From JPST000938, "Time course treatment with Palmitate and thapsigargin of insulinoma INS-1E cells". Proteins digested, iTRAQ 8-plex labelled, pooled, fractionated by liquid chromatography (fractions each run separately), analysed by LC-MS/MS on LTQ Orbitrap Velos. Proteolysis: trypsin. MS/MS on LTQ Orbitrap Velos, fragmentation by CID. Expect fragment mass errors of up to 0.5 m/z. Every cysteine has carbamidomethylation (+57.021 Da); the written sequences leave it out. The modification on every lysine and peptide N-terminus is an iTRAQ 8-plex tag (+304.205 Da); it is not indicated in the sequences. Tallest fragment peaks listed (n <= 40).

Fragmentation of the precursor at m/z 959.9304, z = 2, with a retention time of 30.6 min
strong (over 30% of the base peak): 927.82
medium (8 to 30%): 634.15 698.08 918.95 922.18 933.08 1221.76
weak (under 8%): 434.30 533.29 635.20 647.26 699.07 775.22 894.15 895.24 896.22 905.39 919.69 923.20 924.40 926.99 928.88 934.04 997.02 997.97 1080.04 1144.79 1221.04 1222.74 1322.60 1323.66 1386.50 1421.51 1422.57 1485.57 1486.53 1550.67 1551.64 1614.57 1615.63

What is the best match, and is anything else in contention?
EVNQFPSDSECM[Oxidation]R 0.99

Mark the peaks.
698.08: y5
1386.50: y11
1485.57: y12
434.30: b1
533.29: b2
647.26: b3
775.22: b4
922.18: b5
1221.76: b8
905.39: b5-17
699.07: y5 isotope
923.20: b5 isotope
1222.74: b8 isotope
1486.53: y12 isotope

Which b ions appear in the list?
b1, b2, b3, b4, b5 and b8.